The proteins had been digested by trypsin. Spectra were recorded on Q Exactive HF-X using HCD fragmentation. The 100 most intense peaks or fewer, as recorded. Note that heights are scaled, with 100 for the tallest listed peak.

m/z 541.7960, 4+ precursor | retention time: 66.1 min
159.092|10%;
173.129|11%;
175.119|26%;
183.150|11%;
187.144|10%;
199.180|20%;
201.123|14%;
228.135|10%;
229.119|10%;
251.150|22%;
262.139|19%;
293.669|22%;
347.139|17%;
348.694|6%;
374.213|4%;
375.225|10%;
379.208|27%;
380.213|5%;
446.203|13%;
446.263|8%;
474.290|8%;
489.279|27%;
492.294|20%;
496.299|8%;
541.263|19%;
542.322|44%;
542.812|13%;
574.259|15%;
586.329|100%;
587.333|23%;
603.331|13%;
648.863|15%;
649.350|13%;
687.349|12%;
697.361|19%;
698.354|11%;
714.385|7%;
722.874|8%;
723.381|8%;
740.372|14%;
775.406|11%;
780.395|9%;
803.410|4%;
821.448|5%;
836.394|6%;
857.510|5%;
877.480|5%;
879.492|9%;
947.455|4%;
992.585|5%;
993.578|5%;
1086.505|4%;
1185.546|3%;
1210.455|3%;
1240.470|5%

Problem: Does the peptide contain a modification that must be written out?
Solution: None to report.

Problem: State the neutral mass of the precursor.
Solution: 2163.155 Da [(m/z − 1.00728) × 4].

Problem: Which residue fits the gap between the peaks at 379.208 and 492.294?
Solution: The residue matching the gap of 113.086 is leucine or isoleucine (L/I), residue mass 113.084.

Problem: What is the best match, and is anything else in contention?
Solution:
1. LHQLLDEDLRQTVEVLDK [0.99]

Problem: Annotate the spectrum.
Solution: 251.150: b2; 262.139: y2; 375.225: y3; 379.208: b3; 380.213: b3 isotope; 474.290: y4; 492.294: b4; 603.331: y5; 649.350: y11-H2O^2; 722.874: y12^2; 723.381: b12-NH3^2; 780.395: y13^2; 947.455: b8-NH3